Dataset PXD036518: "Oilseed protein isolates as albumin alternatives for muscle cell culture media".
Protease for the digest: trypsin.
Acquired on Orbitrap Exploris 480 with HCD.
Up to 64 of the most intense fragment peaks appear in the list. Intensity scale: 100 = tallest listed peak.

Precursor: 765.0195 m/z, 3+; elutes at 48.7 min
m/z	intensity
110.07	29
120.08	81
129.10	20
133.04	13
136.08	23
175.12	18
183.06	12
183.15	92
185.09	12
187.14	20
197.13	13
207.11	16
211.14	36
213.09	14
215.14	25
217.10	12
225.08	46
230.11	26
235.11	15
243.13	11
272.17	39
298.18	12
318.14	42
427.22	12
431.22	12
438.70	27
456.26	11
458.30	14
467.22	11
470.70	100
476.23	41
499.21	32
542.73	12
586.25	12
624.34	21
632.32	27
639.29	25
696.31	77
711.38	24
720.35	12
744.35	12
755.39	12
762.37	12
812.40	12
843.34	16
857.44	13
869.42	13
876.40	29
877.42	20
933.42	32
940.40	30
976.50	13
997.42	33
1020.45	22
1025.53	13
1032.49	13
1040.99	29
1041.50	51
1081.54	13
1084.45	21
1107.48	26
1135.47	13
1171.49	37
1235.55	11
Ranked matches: {"FSTLETTLTQSSGPM[+15.9949]GYGM[+15.9949]PR": "99%"}
Elemental formula: C97H153N25O35S2
Theoretical neutral mass: 2292.0402 Da
Share of listed intensity explained: 63%
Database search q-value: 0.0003
Observed mass: 2292.037 Da
Peaks accounted for:
120.08 imm F
136.08 imm Y
175.12 y1
187.14 int(TL-CO)
197.13 int(TL-H2O)
207.11 a2
215.14 int(TL)
217.10 b2-H2O
230.11 int(TQ)
235.11 b2
243.13 int(LE)
272.17 y2
318.14 b3-H2O
431.22 b4-H2O
438.70 y8-CH4SO++
467.22 y9-CH4SO++
470.70 y8++
476.23 y4
499.21 y9++
542.73 y10++
586.25 y11++
632.32 y6-CH4SO
639.29 y5
696.31 y6
762.37 b7-H2O
843.34 y7
876.40 y8-CH4SO
933.42 y9-CH4SO
940.40 y8
976.50 b9-H2O
997.42 y9
1020.45 y10-CH4SO
1084.45 y10
1107.48 y11-CH4SO
1171.49 y11
1235.55 y12-CH4SO